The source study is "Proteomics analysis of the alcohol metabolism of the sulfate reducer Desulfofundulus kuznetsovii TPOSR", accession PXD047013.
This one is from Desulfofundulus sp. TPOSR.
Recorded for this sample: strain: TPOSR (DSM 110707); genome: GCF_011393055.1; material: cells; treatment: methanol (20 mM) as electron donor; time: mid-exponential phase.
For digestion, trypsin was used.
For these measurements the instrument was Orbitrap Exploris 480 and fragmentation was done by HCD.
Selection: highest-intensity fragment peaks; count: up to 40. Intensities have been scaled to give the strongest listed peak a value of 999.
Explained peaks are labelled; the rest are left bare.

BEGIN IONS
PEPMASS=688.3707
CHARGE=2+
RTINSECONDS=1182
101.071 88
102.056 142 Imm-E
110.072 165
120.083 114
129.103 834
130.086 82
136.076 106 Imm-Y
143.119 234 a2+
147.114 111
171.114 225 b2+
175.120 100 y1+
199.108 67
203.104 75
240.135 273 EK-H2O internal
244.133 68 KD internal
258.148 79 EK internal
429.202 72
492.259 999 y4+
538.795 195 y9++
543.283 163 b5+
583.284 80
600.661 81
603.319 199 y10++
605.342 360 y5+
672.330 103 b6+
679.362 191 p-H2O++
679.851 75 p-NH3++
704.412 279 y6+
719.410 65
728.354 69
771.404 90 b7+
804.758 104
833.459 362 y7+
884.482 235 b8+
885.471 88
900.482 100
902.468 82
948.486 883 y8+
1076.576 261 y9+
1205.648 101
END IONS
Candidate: GLEKDEVIPYGR [confident]
Mods: none; Calculated monoisotopic mass: 1374.7143 Da; Share of listed intensity explained: 70%; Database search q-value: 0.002; Protein: Formate--tetrahydrofolate ligase (fhs, A0A6N7ITA8); Residues: 32-43; Neutral mass: 1374.727 Da